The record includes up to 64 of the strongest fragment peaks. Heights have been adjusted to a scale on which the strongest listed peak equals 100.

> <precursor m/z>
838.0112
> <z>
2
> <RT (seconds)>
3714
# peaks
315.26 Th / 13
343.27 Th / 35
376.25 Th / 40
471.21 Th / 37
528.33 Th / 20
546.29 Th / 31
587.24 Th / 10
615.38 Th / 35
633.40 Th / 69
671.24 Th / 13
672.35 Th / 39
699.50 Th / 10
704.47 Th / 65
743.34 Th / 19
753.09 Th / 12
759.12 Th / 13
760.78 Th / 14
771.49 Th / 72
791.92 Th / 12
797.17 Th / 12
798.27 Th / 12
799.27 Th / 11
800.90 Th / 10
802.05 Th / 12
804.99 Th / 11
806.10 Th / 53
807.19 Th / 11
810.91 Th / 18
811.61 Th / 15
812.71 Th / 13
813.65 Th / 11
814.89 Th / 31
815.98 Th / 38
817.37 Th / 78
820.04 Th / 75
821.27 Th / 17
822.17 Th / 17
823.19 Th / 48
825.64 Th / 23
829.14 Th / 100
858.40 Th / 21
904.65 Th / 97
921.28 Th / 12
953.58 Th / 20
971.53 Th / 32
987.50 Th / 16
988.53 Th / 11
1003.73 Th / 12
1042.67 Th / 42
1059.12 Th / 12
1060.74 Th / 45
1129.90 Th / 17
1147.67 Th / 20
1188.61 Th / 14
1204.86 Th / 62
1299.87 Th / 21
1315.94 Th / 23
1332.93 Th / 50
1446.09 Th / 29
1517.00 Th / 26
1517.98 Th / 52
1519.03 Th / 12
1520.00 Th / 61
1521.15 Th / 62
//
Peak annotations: y1 +K(tmt) (376.25), y2 +K(ac) (546.29), y3 +S (633.40), y4 +A (704.47), y5 +L (817.37), y6 +S (904.65), y7 +V (1003.73), y8 +G (1060.74), y9 +S (1147.67), y10 +G (1204.86), y11 +Q (1332.93), b1 +(tmt)-L (343.27), b2 +Q (471.21), b3 +G (528.33), b4 +S (615.38), b5 +G (672.35), b6 +V (771.49), b7 +S (858.40), b8 +L (971.53), b9 +A (1042.67), b11 +SK(ac) (1299.87), b8-H2O (953.58), a1 (315.26), a4 (587.24), prec-H2O 2+ (829.14)
Top candidate: (tmt)-LQGSGVSLASK(ac)K(tmt), probability 99%
Chemical formula: C68[13C]8H133N17[15N]2O22
Theoretical neutral mass: 1674.0082 Da
Bond coverage: 11 of 11
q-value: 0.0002
Protein: Neuroblast differentiation-associated protein AHNAK (AHNAK, Q09666)
Position in protein: 5848-5859
Organism: Homo sapiens
Residues the ladder does not order: none

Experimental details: Sample species: Homo sapiens. Sample details: material: cells; health: high grade serous ovarian cancer; extract: acetyl-lysine peptide enrichment (acetylome); multiplexed conditions: cell line pairs (platinum-sensitive and resistant), carboplatin 8 h, 24 h or vehicle, plus bridge channel. Digestion was done with trypsin. Run on Orbitrap Fusion, fragmented with CID. Fragment masses are of low resolution, good to about 0.5 m/z.